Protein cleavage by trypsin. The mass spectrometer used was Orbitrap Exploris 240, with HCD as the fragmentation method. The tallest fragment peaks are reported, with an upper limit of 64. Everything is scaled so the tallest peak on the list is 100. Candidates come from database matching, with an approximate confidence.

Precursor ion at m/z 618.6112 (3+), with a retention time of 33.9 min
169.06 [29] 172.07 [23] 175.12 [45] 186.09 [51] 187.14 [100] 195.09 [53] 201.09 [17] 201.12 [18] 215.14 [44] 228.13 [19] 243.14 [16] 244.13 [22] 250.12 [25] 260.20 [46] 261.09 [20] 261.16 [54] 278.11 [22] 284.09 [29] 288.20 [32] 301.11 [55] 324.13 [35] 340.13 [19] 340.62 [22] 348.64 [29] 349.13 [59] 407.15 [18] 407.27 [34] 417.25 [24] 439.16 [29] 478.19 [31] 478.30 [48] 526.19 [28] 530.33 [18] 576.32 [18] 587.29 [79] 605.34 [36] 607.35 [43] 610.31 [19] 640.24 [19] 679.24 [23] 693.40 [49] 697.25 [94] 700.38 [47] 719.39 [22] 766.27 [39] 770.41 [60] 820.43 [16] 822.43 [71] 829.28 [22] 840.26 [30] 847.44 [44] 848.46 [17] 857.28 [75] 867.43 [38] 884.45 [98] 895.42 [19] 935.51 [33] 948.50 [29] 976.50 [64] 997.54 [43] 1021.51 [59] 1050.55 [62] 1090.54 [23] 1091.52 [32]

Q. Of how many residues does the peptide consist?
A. It has 16 residues.

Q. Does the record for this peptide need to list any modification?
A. Yes, the following: carbamidomethylation on C8.

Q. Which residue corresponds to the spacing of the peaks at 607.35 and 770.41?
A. gap=163.06; residue=tyrosine (Y); residue mass=163.06

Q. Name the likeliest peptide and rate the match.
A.
#1 GHEDSNGC[Carbamidomethyl]INYEAFLK - 99%

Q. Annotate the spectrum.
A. y2 at 260.20; y3 at 407.27; y4 at 478.30; y5 at 607.35; y6 at 770.41; y7 at 884.45; y8 at 997.54; b2 at 195.09; b3 at 324.13; b4 at 439.16; b5 at 526.19; b6 at 640.24; b7 at 697.25; b7^2 at 349.13; b8 at 857.28; y7-NH3 at 867.43; b7-H2O at 679.24; b7-H2O^2 at 340.13; b7-NH3^2 at 340.62; b8-NH3 at 840.26; a8 at 829.28; int(NYE) at 407.15; int(NYEA) at 478.19

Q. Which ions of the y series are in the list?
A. y2, y3, y4, y5, y6, y7 and y8.

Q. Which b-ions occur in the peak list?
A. b2, b3, b4, b5, b6, b7 and b8.

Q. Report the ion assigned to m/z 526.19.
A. m/z 526.19 is labelled b5, which refers to the first 5 residues (GHEDS), charge 1+.

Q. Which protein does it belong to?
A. Myosin light chain 6B (MYL6B, P14649), residues 188 to 203.